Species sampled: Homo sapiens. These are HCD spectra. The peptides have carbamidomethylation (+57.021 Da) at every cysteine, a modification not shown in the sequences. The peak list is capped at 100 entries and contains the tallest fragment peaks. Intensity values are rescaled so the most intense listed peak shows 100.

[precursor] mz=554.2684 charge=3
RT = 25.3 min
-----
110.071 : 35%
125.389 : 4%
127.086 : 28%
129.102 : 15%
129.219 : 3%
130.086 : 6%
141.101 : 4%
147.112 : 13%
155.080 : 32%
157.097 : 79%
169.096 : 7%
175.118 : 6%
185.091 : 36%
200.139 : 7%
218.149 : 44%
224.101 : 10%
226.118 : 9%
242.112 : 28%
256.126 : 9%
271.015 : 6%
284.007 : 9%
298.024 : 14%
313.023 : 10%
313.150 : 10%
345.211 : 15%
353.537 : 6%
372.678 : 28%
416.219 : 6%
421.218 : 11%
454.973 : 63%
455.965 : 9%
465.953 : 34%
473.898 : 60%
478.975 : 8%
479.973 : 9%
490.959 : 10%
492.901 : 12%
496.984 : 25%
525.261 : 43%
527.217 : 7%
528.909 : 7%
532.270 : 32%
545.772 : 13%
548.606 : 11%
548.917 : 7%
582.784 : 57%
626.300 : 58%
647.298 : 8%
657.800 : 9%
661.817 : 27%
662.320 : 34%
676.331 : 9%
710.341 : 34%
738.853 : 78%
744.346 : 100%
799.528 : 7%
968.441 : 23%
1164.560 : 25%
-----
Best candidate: SPGPASPVSHPDGQEAK (prob. 99%)
PTMs: none | Elemental formula: C70H109N21O26 | Calculated monoisotopic mass: 1659.7853 Da | Mass error: -1.1 ppm | Share of listed intensity explained: 74% | Bond coverage: 12 of 16 | From protein: Zinc finger and SCAN domain-containing protein 5A (ZSCAN5A, Q9BUG6) | Location: 335-351 | Order not fixed by the main ion series: S1-P2, P7-V8, S9-H10, G13-Q14
Annotation: 110.071 imm H, 127.086 int. PG-CO, 129.102 y1-H2O, 130.086 y1-NH3, 141.101 int. PA-CO, 147.112 y1, 155.080 int. PG, 157.097 a2, 169.096 int. PA, 185.091 b2, 200.139 y2-H2O, 218.149 y2, 224.101 b3-H2O, 226.118 int. GPA, 242.112 b3, 256.126 int. PAS, 313.150 int. GPAS, 372.678 y7²⁺, 421.218 int. PVSH, 473.898 y14³⁺, 492.901 y15³⁺, 532.270 y5, 582.784 y11²⁺, 626.300 y12²⁺, 647.298 y6, 657.800 b14²⁺, 661.817 y13²⁺, 662.320 y13²⁺ iso1, 710.341 y14²⁺, 738.853 y15²⁺, 744.346 y7, 968.441 y9, 1164.560 y11